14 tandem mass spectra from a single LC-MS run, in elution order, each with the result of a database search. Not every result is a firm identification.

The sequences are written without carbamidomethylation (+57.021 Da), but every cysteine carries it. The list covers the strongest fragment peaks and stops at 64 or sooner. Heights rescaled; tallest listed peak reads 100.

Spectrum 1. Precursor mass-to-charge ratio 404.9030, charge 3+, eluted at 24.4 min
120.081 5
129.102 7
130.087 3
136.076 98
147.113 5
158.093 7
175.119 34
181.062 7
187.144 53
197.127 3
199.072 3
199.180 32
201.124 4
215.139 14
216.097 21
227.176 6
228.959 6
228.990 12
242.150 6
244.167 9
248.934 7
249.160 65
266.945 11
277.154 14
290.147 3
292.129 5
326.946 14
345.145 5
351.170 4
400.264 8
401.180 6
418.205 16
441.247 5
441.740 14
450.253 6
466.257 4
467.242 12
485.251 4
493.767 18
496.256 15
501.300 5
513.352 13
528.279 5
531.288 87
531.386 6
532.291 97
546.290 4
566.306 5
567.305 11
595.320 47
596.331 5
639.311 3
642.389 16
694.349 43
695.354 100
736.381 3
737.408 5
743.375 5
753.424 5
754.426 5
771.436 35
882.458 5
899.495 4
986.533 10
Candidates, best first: unassigned
Neutral mass: 1211.687 Da

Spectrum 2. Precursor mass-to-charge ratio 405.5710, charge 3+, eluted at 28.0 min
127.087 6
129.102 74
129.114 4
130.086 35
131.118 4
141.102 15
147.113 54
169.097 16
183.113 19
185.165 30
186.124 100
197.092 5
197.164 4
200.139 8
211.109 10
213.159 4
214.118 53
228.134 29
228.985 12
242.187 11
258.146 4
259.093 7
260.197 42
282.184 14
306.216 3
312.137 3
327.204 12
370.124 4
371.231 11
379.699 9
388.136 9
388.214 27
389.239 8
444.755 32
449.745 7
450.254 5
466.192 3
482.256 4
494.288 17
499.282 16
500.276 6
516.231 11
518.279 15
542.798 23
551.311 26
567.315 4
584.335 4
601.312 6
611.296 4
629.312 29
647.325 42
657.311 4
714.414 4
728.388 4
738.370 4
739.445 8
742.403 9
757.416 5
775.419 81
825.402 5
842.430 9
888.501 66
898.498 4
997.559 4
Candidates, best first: unassigned
Neutral mass: 1213.691 Da

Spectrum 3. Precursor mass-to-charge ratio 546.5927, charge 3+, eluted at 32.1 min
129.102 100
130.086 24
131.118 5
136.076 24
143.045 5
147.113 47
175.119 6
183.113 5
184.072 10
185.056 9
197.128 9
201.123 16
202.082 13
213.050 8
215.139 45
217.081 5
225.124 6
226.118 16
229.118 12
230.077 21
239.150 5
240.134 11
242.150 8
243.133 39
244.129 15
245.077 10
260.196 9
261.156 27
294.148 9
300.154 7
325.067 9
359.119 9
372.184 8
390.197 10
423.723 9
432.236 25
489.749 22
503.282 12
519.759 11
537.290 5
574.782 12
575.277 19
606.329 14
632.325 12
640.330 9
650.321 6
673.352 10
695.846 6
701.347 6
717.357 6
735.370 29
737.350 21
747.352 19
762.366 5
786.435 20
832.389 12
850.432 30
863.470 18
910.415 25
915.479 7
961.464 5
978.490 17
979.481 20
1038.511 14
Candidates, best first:
1) NN(deam)ELQKYDELENK (confidence 0.85)
2) N(deam)NELQKYDELENK (confidence 0.15)
Modifications: deamidation on N2; Error: -1.1 ppm; Matched intensity: 45%; Backbone bonds with an ion: 11 of 12; Neutral mass: 1636.756 Da; Residues whose order the peaks leave open: L4-Q5
Assigned peaks, taking the likeliest candidate: {"147.113": "y1+", "261.156": "y2+", "390.197": "y3+", "503.282": "y4+", "632.325": "y5+", "747.352": "y6+", "910.415": "y7+", "1038.511": "y8+", "519.759": "y8++", "640.330": "y10++", "762.366": "y12++", "230.077": "b2+", "359.119": "b3+", "129.102": "y1-H2O+", "130.086": "y1-NH3+", "244.129": "y2-NH3+", "372.184": "y3-H2O+", "574.782": "y9-H2O++", "575.277": "y9-NH3++", "695.846": "y11-H2O++", "213.050": "b2-NH3+", "202.082": "a2+", "136.076": "immonium Y"}

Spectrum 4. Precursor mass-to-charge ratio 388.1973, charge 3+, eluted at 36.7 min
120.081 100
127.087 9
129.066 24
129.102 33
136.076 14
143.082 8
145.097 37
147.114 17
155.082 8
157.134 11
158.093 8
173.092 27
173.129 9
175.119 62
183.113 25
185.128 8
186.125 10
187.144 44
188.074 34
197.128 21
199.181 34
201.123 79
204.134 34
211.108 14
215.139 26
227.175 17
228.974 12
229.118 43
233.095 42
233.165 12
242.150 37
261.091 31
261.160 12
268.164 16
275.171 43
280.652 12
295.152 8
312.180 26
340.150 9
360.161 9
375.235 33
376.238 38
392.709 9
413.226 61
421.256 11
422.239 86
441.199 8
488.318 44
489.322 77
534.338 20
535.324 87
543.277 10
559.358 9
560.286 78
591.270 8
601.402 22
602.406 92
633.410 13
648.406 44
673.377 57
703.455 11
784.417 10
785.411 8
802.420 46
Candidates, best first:
1) MEVEIFTHR selected as M+1 (confidence 0.99)
Modifications: none; Matched intensity: 25%; Backbone bonds with an ion: 7 of 8; Neutral mass: 1161.570 Da (M+1 peak); Residues whose order the peaks leave open: M1-E2
Assigned peaks: {"175.119": "y1+", "312.180": "y2+", "413.226": "y3+", "280.652": "y4++", "673.377": "y5+", "802.420": "y6+", "261.091": "b2+", "360.161": "b3+", "158.093": "y1-NH3+", "295.152": "y2-NH3+", "784.417": "y6-H2O+", "392.709": "y6-H2O++", "233.095": "a2+", "120.081": "immonium F"}

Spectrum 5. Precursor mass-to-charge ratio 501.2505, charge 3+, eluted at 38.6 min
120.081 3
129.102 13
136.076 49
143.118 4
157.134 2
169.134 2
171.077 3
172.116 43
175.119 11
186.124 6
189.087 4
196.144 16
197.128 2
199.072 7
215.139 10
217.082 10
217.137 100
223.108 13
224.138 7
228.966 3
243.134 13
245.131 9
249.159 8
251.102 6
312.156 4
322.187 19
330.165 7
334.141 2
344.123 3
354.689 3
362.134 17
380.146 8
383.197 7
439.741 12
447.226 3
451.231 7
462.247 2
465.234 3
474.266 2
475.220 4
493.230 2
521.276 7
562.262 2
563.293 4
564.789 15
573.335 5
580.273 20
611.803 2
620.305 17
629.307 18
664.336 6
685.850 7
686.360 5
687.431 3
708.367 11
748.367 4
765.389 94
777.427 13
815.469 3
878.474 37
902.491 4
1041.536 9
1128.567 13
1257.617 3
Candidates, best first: no reliable match
Neutral mass: 1500.730 Da

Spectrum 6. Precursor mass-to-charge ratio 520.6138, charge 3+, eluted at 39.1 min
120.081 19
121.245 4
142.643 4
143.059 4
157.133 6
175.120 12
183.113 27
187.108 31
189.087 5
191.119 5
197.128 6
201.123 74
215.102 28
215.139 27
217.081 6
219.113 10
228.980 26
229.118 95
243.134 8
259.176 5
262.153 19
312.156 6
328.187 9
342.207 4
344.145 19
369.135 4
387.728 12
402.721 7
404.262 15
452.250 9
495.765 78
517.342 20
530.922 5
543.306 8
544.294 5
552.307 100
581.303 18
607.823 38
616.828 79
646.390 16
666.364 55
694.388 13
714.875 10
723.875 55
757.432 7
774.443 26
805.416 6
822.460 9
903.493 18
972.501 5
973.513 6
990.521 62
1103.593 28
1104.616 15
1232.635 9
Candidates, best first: unknown
Neutral mass: 1558.820 Da

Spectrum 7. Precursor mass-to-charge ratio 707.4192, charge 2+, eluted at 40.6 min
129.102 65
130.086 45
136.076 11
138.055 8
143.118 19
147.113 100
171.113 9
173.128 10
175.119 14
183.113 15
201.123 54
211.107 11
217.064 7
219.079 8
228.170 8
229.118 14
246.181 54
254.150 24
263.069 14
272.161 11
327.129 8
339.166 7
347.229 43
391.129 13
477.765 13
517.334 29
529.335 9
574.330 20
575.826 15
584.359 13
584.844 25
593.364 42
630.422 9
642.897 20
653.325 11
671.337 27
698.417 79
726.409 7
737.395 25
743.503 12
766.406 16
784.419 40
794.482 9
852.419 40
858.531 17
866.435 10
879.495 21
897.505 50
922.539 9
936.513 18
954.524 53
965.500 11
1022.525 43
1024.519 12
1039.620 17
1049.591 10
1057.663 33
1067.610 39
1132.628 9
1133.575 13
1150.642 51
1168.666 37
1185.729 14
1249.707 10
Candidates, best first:
1) EVQGK(me)DLIGLTVK (confidence 0.85)
2) something unlisted (confidence 0.15)
Modifications: methylation on K5; Error: -0.0 ppm; Matched intensity: 77%; Backbone bonds with an ion: 11 of 12; Neutral mass: 1412.824 Da; Residues whose order the peaks leave open: G4-K5
Assigned peaks: {"147.113": "y1+", "246.181": "y2+", "347.229": "y3+", "517.334": "y5+", "630.422": "y6+", "743.503": "y7+", "858.531": "y8+", "1057.663": "y10+", "529.335": "y10++", "1185.729": "y11+", "593.364": "y11++", "642.897": "y12++", "229.118": "b2+", "671.337": "b6+", "784.419": "b7+", "897.505": "b8+", "954.524": "b9+", "477.765": "b9++", "1067.610": "b10+", "1168.666": "b11+", "129.102": "y1-H2O+", "130.086": "y1-NH3+", "228.170": "y2-H2O+", "584.359": "y11-H2O++", "211.107": "b2-H2O+", "339.166": "b3-H2O+", "653.325": "b6-H2O+", "766.406": "b7-H2O+", "879.495": "b8-H2O+", "936.513": "b9-H2O+", "1049.591": "b10-H2O+", "1150.642": "b11-H2O+", "575.826": "b11-H2O++", "1249.707": "b12-H2O+", "201.123": "a2+", "1039.620": "a10+", "698.417": "p-H2O++", "143.118": "internal-IG-CO", "171.113": "internal-IG", "254.150": "internal-GLT-H2O", "272.161": "internal-GLT"}

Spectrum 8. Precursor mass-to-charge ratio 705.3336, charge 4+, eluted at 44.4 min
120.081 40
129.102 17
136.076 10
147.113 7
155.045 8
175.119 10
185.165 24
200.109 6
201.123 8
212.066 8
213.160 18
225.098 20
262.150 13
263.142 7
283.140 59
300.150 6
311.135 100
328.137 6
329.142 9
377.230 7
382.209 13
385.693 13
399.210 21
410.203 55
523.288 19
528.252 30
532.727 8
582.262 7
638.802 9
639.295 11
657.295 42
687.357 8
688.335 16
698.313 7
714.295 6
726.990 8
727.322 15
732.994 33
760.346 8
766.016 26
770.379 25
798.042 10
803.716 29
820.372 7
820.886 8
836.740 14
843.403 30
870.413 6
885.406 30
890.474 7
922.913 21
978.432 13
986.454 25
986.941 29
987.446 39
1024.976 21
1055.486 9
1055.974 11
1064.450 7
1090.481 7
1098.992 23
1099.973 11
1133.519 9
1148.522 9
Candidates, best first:
1) GN(-nh3)GVVLVSHQGRPGDNDFTDLEEHSR (confidence 0.70)
2) something unlisted (confidence 0.30)
Neutral mass: 2817.305 Da
Assigned peaks: {"175.119": "y1+", "262.150": "y2+", "399.210": "y3+", "200.109": "y3++", "528.252": "y4+", "657.295": "y5+", "770.379": "y6+", "385.693": "y6++", "885.406": "y7+", "986.454": "y8+", "1133.519": "y9+", "922.913": "y16++", "986.941": "y17++", "1098.992": "y19++", "732.994": "y19+++", "1148.522": "y20++", "766.016": "y20+++", "803.716": "y21+++", "836.740": "y22+++", "155.045": "b2+", "212.066": "b3+", "311.135": "b4+", "410.203": "b5+", "523.288": "b6+", "843.403": "b17++", "1024.976": "b20++", "978.432": "y17-NH3++", "1090.481": "y19-NH3++", "283.140": "a4+", "382.209": "a5+", "185.165": "internal-VL-CO", "213.160": "internal-VL", "225.098": "internal-SH", "120.081": "immonium F", "987.446": "y17++ isotope"}

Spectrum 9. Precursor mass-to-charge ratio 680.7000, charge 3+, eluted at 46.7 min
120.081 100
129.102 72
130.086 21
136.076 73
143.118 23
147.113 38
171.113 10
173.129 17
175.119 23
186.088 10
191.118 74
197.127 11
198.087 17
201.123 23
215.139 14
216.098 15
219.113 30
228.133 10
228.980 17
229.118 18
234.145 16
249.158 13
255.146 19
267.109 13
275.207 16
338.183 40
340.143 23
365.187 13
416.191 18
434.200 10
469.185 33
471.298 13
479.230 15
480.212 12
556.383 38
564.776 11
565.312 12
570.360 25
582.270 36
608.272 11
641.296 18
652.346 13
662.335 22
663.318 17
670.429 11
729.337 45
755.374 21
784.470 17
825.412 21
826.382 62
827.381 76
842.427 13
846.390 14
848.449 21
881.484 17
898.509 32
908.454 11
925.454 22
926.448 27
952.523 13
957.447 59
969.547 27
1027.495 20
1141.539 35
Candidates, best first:
1) MAHEIFIDLANNNPALKK selected as M+1 (confidence 0.99)
Modifications: none; Matched intensity: 38%; Backbone bonds with an ion: 13 of 17; Neutral mass: 2039.078 Da (M+1 peak); Residues whose order the peaks leave open: M1-H3, P14-L16
Assigned peaks: {"147.113": "y1+", "275.207": "y2+", "556.383": "y5+", "670.429": "y6+", "784.470": "y7+", "898.509": "y8+", "969.547": "y9+", "340.143": "b3+", "469.185": "b4+", "582.270": "b5+", "729.337": "b6+", "842.427": "b7+", "957.447": "b8+", "479.230": "b8++", "129.102": "y1-H2O+", "130.086": "y1-NH3+", "881.484": "y8-NH3+", "952.523": "y9-NH3+", "120.081": "immonium F"}

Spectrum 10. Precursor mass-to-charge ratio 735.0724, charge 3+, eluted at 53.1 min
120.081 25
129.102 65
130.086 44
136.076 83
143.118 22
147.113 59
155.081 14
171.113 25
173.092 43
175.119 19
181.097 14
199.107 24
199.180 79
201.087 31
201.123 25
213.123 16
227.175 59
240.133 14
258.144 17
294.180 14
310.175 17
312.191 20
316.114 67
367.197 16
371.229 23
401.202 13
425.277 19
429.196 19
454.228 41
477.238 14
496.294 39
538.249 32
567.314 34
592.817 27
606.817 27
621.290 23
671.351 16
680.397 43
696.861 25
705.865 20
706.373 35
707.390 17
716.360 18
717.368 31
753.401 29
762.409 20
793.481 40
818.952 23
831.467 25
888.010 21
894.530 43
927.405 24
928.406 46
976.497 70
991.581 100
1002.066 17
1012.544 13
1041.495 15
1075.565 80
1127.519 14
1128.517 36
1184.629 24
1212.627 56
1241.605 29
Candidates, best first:
1) AEDLLYK(me)EVHPTIIISGYK (confidence 0.65)
2) AEDLLYKE(me)VHPTIIISGYK (confidence 0.25)
Neutral mass: 2202.195 Da
Assigned peaks, taking the likeliest candidate: {"147.113": "y1+", "310.175": "y2+", "367.197": "y3+", "454.228": "y4+", "567.314": "y5+", "680.397": "y6+", "793.481": "y7+", "894.530": "y8+", "991.581": "y9+", "496.294": "y9++", "831.467": "y14++", "888.010": "y15++", "1002.066": "y17++", "201.087": "b2+", "316.114": "b3+", "429.196": "b4+", "976.497": "b8+", "1075.565": "b9+", "1212.627": "b10+", "606.817": "b10++", "705.865": "b12++", "762.409": "b13++", "818.952": "b14++", "129.102": "y1-H2O+", "130.086": "y1-NH3+", "696.861": "b12-H2O++", "753.401": "b13-H2O++", "173.092": "a2+", "401.202": "a4+", "1184.629": "a10+", "171.113": "internal-PT-CO", "181.097": "internal-PT-H2O", "199.107": "internal-PT", "199.180": "internal-LL-CO", "201.123": "internal-IS", "227.175": "internal-LL", "240.133": "internal-ISG-H2O", "258.144": "internal-ISG", "294.180": "internal-PTI-H2O", "312.191": "internal-PTI", "371.229": "internal-K(me)EV", "425.277": "internal-PTII", "136.076": "immonium Y"}

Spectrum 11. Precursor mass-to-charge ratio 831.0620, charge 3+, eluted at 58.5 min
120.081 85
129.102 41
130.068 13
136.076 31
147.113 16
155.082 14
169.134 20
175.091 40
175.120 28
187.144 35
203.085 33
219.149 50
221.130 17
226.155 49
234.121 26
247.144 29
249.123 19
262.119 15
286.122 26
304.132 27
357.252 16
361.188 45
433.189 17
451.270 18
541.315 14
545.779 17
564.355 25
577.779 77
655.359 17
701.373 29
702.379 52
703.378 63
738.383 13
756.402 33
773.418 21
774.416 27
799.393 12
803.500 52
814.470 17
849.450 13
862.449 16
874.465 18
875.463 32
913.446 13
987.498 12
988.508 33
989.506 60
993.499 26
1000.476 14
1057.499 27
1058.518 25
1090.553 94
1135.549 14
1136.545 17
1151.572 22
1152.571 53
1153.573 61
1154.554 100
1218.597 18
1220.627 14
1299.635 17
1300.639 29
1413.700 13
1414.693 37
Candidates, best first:
1) MATFMPKPFANTPGSS(fo)M(ox)DIYLK (confidence 0.30)
2) something unlisted (confidence 0.70)
Neutral mass: 2490.164 Da
Assigned peaks: {"147.113": "y1+", "913.446": "y7+", "1000.476": "y8+", "1057.499": "y9+", "1154.554": "y10+", "577.779": "y10++", "203.085": "b2+", "304.132": "b3+", "129.102": "y1-H2O+", "993.499": "y9-CH4SO+", "1090.553": "y10-CH4SO+", "1136.545": "y10-H2O+", "545.779": "y10-CH4SO++", "286.122": "b3-H2O+", "433.189": "b4-H2O+", "1218.597": "b11-H2O+", "175.091": "a2+", "541.315": "internal-PKPFA", "655.359": "internal-PKPFAN", "120.081": "immonium F", "136.076": "immonium Y"}

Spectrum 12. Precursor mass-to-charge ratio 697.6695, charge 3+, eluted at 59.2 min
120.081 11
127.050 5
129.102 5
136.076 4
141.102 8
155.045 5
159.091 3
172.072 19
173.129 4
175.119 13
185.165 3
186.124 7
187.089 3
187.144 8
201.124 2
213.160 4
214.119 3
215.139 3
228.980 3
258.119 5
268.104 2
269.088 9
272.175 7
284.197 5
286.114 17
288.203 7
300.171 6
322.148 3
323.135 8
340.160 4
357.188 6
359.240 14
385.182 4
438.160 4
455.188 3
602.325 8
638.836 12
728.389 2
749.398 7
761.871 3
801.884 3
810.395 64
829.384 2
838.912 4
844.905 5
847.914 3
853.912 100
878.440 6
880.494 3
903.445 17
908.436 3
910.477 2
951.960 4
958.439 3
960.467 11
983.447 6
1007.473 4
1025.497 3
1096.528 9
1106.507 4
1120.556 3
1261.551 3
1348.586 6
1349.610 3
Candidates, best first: no reliable match
Neutral mass: 2089.987 Da

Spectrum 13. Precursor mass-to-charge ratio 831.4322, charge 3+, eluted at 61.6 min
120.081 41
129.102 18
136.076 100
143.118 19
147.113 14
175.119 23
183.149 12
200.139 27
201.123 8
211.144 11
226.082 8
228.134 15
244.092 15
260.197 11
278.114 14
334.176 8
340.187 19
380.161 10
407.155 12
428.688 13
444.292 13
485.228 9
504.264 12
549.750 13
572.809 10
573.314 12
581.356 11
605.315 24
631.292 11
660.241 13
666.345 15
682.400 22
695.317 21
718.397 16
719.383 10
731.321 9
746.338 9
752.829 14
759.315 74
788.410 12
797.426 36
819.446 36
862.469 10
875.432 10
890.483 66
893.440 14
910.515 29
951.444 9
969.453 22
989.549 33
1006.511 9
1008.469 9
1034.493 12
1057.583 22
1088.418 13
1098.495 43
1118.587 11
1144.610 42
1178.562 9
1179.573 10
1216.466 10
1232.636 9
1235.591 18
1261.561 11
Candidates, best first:
1) NIYK(me)DASSLGDGLSFLDTHAVVR (confidence 0.55)
2) NIYKD(me)ASSLGDGLSFLDTHAVVR (confidence 0.35)
3) something unlisted (confidence 0.10)
Neutral mass: 2491.275 Da
Assigned peaks, taking the likeliest candidate: {"175.119": "y1+", "444.292": "y4+", "581.356": "y5+", "682.400": "y6+", "797.426": "y7+", "910.515": "y8+", "1057.583": "y9+", "1144.610": "y10+", "572.809": "y10++", "228.134": "b2+", "893.440": "b8+", "1006.511": "b9+", "1178.562": "b11+", "1235.591": "b12+", "875.432": "b8-H2O+", "200.139": "a2+", "120.081": "immonium F", "136.076": "immonium Y", "573.314": "y10++ isotope", "1179.573": "b11+ isotope"}

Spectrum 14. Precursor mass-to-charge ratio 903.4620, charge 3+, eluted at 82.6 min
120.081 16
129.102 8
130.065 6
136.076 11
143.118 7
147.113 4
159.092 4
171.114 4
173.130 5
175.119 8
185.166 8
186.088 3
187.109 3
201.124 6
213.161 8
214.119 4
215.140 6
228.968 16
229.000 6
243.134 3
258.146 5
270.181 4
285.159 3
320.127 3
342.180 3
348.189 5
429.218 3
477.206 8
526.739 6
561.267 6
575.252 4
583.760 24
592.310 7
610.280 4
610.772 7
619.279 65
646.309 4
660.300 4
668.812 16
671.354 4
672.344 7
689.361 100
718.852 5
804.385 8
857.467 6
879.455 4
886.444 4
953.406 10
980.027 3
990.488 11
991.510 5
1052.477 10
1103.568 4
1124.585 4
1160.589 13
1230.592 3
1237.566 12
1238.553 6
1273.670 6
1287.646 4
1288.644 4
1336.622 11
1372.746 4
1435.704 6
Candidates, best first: unassigned
Neutral mass: 2707.364 Da

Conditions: Digested with trypsin. Note that the data were acquired on Orbitrap Exploris 480 with HCD fragmentation.